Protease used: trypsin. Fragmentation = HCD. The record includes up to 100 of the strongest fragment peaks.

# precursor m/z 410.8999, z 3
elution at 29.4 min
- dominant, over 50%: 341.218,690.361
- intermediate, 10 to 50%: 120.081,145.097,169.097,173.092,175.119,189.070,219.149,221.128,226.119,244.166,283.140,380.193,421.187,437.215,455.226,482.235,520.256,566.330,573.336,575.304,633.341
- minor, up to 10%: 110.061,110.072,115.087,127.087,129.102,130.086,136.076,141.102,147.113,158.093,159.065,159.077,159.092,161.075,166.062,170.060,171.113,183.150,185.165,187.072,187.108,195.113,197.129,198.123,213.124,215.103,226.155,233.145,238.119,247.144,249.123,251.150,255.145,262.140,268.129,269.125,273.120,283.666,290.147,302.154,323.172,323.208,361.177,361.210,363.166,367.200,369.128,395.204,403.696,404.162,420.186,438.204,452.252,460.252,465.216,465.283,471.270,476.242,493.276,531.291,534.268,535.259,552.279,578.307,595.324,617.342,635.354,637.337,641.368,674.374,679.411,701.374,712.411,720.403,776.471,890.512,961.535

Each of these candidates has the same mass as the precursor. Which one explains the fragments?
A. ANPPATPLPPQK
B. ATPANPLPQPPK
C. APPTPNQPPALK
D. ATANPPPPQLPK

The answer is B. A count of matched b and y ions gives 5 for A, 12 for B, 3 for C and 7 for D.

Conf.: 99%
Explained peaks: 129.10 -> y1-H2O, 130.09 -> y1-NH3, 145.10 -> a2, 147.11 -> y1, 171.11 -> y3++, 173.09 -> b2, 226.16 -> y2-H2O, 244.17 -> y2, 283.14 -> int. PAN, 283.67 -> y5++, 323.17 -> b4-H2O, 323.21 -> y3-H2O, 341.22 -> y3, 380.19 -> int. PANP, 437.22 -> b5-H2O, 438.20 -> b5-NH3, 452.25 -> y4-NH3, 455.23 -> b5, 493.28 -> int. PANPL, 534.27 -> b6-H2O, 552.28 -> b6, 566.33 -> y5, 679.41 -> y6, 776.47 -> y7, 890.51 -> y8